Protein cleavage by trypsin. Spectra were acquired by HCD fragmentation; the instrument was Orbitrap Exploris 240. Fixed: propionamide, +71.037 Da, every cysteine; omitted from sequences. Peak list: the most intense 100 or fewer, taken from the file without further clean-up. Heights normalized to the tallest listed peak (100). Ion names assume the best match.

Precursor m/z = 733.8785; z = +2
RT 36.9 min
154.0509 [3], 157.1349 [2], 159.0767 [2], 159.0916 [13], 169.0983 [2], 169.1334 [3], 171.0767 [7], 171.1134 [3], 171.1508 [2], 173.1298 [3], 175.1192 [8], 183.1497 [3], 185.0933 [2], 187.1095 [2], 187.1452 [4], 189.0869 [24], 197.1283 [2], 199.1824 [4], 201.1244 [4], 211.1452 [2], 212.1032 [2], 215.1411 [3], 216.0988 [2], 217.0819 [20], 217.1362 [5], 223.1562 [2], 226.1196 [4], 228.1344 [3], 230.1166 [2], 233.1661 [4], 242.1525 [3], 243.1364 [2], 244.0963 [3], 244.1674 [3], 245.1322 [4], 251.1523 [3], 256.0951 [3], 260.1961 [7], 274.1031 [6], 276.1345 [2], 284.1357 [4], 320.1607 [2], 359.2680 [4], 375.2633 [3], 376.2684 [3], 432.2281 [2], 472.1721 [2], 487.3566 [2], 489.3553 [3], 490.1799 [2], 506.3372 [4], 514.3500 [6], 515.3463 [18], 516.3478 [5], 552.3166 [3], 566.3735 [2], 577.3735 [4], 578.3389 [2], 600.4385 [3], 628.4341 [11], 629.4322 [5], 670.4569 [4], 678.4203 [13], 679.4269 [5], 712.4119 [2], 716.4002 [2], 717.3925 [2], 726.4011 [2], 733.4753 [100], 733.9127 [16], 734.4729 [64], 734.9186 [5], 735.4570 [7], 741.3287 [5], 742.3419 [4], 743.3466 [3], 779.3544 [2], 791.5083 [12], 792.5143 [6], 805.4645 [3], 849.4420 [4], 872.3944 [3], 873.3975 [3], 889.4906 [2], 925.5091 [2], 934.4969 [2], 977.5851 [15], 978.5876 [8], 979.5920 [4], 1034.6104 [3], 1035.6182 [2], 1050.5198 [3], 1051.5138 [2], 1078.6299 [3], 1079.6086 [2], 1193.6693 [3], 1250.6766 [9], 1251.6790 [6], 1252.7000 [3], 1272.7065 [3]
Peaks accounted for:
| m/z | ion |
|---|---|
| 260.1961 | y2 +LK |
| 359.2680 | y3 +V |
| 506.3372 | y4 +F |
| 577.3735 | y5 +A |
| 678.4203 | y6 +T |
| 791.5083 | y7 +L |
| 977.5851 | y8 +W |
| 1078.6299 | y9 +T |
| 1193.6693 | y10 +N[Deamidated] |
| 1250.6766 | y11 +G |
| 217.0819 | b2 +SE |
| 274.1031 | b3 +G |
| 490.1799 | b5 +N[Deamidated]T |
| 256.0951 | b3-H2O |
| 472.1721 | b5-H2O |
| 872.3944 | b8-H2O |
| 189.0869 | a2 |
| 320.1607 | internal TAF |
| 159.0916 | W immonium |
| 679.4269 | y6 M+1 |
| 792.5143 | y7 M+1 |
| 978.5876 | y8 M+1 |
| 979.5920 | y8 M+2 |
| 1251.6790 | y11 M+1 |
Assignment: SEGN[Deamidated]TWLTAFVLK (very high)
PTMs: deamidation on N4; Elemental formula: C68H103N15O21; Mass error: -1.9 ppm; Cleavages seen: 10 of 12; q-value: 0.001; From protein: Alpha-2-macroglobulin (A2M, Q7SIH1); Species: Bos taurus